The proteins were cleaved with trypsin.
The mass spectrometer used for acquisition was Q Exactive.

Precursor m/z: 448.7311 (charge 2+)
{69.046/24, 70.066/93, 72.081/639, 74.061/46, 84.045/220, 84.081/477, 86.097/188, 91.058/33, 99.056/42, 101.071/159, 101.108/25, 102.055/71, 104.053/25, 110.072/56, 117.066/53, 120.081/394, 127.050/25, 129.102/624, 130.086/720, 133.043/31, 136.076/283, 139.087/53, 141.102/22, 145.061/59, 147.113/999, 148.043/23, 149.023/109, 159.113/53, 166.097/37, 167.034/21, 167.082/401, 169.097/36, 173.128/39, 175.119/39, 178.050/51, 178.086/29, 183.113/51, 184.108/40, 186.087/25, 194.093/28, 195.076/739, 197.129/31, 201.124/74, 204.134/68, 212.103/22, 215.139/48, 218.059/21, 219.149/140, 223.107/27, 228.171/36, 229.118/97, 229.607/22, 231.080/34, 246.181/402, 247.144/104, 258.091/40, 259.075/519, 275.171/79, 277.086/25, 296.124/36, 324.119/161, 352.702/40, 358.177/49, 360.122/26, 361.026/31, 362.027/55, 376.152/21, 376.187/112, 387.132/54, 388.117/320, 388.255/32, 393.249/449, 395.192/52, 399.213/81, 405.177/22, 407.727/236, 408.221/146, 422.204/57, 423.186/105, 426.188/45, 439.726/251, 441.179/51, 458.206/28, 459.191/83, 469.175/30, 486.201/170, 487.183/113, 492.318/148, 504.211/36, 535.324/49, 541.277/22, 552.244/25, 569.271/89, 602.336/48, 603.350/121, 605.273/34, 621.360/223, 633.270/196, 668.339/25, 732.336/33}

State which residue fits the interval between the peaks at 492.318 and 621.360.
Gap 129.042: glutamate (E), residue mass 129.043.

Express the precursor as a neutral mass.
It is 895.448 Da, since (m/z − 1.00728) × 2 gives that value.

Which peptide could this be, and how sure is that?
QM[+15.9949]EVFVK
Confidence in the match: 99%

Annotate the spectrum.
72.081 immonium V; 84.045 immonium E-H2O; 84.081 immonium K-NH3; 101.071 a1; 101.108 immonium K; 102.055 immonium E; 104.053 immonium M; 120.081 immonium F; 129.102 y1-H2O; 130.086 y1-NH3; 147.113 y1; 201.124 int. EV-CO; 212.103 b2-CH4SO; 219.149 int. VF-CO; 228.171 y2-H2O; 229.118 int. EV; 246.181 y2; 247.144 int. VF; 258.091 b2-H2O; 259.075 b2-NH3; 277.086 int. M[+15.9949]E; 376.152 int. M[+15.9949]EV; 376.187 y6-NH3^2; 387.132 b3-H2O; 388.117 b3-NH3; 393.249 y3; 439.726 p-H2O^2; 486.201 b4-H2O; 487.183 b4-NH3; 492.318 y4; 504.211 b4; 603.350 y5-H2O; 621.360 y5; 633.270 b5-H2O; 732.336 b6-H2O

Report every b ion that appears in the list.
b4.